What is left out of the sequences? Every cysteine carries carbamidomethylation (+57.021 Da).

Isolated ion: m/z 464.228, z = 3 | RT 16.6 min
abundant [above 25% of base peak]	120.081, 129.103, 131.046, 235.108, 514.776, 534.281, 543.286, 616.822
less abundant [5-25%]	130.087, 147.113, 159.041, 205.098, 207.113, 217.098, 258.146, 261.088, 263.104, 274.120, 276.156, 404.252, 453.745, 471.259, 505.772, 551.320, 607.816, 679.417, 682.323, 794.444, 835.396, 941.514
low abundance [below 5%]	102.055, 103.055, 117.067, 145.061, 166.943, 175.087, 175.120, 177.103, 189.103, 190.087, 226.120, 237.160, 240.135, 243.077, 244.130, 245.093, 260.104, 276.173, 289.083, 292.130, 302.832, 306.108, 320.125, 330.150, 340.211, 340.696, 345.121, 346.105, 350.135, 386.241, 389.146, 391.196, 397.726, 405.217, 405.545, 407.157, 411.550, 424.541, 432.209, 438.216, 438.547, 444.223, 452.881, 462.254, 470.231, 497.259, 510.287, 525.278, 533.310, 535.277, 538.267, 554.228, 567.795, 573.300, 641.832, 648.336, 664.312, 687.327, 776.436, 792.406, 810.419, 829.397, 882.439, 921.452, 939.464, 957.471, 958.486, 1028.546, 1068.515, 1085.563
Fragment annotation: 102.055 is imm E, 117.067 is int(GS-CO), 120.081 is imm F, 129.103 is y(1)-H2O, 130.087 is y(1)-NH3, 131.046 is a(1), 145.061 is int(GS), 147.113 is y(1), 159.041 is b(1), 177.103 is int(FG-CO), 205.098 is int(FG), 207.113 is int(SF-CO), 217.098 is int(SF-H2O), 235.108 is int(SF), 244.130 is int(DK), 258.146 is y(2)-H2O, 263.104 is int(FD), 274.120 is int(FGS-H2O), 276.156 is y(2), 276.173 is int(KF), 292.130 is int(FGS), 306.108 is b(2), 340.211 is y(5)^2+, 345.121 is b(3)-H2O, 350.135 is int(SFD), 386.241 is y(3)-H2O, 391.196 is int(FDK), 397.726 is y(6)^2+, 404.252 is y(3), 405.217 is int(FKE), 407.157 is int(GSFD), 411.550 is y(10)^3+, 462.254 is y(7)-H2O^2+, 471.259 is y(7)^2+, 505.772 is y(8)-H2O^2+, 514.776 is y(8)^2+, 533.310 is y(4)-H2O, 534.281 is y(9)-H2O^2+, 538.267 is int(FDKF), 543.286 is y(9)^2+, 551.320 is y(4), 607.816 is y(10)-H2O^2+, 616.822 is y(10)^2+, 679.417 is y(5), 776.436 is y(6)-H2O, 794.444 is y(6), 941.514 is y(7), 1028.546 is y(8), 1085.563 is y(9)
Call: [Carbamyl]-DFGSFDKFKEK
Match probability: 99%
Modifications: carbamylation on the N-terminus; Formula: C64H91N15O20; Theoretical neutral mass: 1389.6565 Da; Order taken from the database: none

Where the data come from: Source species: Homo sapiens. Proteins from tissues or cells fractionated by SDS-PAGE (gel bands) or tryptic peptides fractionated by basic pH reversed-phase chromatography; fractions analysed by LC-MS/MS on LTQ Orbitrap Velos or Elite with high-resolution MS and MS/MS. Sample details: clinical group: histologically normal; time: fetal; material: ovary; extract: basic reversed-phase peptide fractionation; method: basic reversed-phase fractionation, LTQ Orbitrap Velos; fraction: 09. The digesting enzyme was trypsin. Fragmentation was carried out by HCD.